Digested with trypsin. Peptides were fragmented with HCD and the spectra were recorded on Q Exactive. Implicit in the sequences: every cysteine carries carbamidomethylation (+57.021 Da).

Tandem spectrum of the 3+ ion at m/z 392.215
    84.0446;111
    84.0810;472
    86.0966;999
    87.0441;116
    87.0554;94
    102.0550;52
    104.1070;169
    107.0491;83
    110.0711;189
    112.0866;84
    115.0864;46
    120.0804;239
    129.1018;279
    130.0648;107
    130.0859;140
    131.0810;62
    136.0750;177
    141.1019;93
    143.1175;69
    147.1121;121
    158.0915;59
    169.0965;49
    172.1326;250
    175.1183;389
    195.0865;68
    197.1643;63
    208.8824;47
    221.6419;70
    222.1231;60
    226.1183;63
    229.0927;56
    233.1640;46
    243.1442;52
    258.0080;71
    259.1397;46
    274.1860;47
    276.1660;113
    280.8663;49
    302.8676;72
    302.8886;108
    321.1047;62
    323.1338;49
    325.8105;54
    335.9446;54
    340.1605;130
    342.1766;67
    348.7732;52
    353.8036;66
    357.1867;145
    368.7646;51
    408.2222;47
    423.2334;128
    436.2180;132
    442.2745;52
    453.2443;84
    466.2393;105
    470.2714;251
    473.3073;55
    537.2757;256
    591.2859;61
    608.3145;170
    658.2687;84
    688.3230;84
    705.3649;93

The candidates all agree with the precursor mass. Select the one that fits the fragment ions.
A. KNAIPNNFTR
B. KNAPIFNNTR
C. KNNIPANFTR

C - KNNIPANFTR. In terms of matched b and y ions, the counts are 5 for A, 3 for B and 9 for C.

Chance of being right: 99%
Annotated peaks:
m/z 84.0810: imm(K-NH3)
m/z 86.0966: imm(L/I)
m/z 87.0554: imm(N)
m/z 112.0866: imm(R-NH3)
m/z 120.0804: imm(F)
m/z 141.1019: int PA-CO
m/z 158.0915: y1-NH3
m/z 169.0965: int PA
m/z 175.1183: y1
m/z 226.1183: b2-NH3
m/z 229.0927: int NN
m/z 243.1442: b2
m/z 259.1397: y2-NH3
m/z 276.1660: y2
m/z 340.1605: b3-NH3
m/z 342.1766: int NNI
m/z 357.1867: b3
m/z 423.2334: y3
m/z 442.2745: a4
m/z 453.2443: b4-NH3
m/z 470.2714: b4
m/z 537.2757: y4
m/z 591.2859: y5-NH3
m/z 608.3145: y5
m/z 705.3649: y6